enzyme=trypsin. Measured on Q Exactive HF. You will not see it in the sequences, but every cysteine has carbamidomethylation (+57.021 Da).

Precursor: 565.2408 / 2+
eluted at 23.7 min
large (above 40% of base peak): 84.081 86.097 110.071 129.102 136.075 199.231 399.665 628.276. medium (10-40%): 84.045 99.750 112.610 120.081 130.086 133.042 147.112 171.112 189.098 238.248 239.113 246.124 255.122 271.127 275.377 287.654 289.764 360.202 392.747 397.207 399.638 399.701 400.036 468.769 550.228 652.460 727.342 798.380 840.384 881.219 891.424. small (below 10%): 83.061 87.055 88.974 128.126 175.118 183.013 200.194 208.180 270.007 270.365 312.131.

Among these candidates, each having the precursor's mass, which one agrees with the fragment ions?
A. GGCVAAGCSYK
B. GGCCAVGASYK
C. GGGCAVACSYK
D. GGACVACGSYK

C, i.e. GGGCAVACSYK. The matched b and y ions number 2 for A, 2 for B, 5 for C and 2 for D.

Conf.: near certain, 99%
Peak identities: [(84.081, "imm(K-NH3)"), (87.055, "a2+"), (129.102, "y1-H2O+"), (130.086, "y1-NH3+"), (133.042, "imm(C(cam))"), (136.075, "imm(Y)"), (147.112, "y1+"), (397.207, "y3+"), (628.276, "y5+"), (727.342, "y6+"), (798.380, "y7+")]